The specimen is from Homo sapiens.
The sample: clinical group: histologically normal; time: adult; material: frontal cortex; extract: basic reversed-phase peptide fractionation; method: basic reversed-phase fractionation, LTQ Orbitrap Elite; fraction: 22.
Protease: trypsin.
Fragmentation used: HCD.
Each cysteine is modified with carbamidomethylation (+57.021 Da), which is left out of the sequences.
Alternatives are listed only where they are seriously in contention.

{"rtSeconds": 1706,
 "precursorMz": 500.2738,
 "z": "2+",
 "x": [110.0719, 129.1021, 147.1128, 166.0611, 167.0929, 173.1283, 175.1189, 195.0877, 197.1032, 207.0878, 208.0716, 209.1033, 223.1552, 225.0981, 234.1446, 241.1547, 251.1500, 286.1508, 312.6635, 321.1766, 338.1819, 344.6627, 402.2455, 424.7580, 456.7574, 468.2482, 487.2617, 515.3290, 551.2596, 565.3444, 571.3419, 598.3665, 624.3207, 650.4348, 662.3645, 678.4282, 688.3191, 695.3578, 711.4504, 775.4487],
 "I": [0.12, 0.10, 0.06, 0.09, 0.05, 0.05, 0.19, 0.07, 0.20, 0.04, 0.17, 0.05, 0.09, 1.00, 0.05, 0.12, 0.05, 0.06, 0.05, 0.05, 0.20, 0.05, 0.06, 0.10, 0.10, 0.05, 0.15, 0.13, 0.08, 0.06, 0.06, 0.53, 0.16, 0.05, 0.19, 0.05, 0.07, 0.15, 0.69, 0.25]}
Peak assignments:
y1	175.1189
y3	402.2455
y4	515.3290
y5	662.3645
y6	775.4487
y7 2+	456.7574
b2	225.0981
b3	338.1819
y2-NH3	286.1508
y5-CH4SO	598.3665
y6-CH4SO	711.4504
y7-CH4SO 2+	424.7580
b2-H2O	207.0878
a2	197.1032
int HI-CO	223.1552
int HI	251.1500
immonium H	110.0719
Suggested sequence: SHIM(ox)LVQR (very strong, 99%)
Chemical formula: C42H74N14O12S | Calculated monoisotopic mass: 998.5331 Da | Intensity explained: 69% | Cleavages seen: 6 of 7 | Neutral mass: 998.533 Da